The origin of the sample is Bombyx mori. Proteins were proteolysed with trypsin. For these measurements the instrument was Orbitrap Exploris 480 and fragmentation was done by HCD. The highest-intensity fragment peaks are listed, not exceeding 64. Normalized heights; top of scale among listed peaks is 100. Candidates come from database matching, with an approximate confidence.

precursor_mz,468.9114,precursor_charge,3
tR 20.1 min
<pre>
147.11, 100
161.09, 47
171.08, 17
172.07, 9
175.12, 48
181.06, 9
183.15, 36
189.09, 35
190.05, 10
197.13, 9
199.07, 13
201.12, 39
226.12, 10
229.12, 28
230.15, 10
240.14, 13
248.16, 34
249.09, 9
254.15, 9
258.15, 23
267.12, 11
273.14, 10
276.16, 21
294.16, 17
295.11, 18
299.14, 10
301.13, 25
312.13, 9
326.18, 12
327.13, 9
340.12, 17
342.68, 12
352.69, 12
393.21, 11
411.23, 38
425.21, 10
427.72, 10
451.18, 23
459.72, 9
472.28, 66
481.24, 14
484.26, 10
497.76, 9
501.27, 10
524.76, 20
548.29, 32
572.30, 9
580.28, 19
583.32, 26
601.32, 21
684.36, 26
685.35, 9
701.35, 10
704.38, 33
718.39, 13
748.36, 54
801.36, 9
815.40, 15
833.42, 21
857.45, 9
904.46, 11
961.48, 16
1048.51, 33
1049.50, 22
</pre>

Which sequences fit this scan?
KVESGAEK[+27.9949]HYTK (prob. 0.90)

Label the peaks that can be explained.
y1 (147.11), y2-18 (230.15), y2 (248.16), y5(2+) (352.69), y3-18 (393.21), y3 (411.23), y8(2+) (481.24), b9(2+) (497.76), b5 (501.27), y9(2+) (524.76), y4 (548.29), b6 (572.30), y10-18(2+) (580.28), b7 (701.35), y5 (704.38), y6-18 (815.40), y6 (833.42), b8 (857.45), y7 (904.46), y8 (961.48), y9 (1048.51)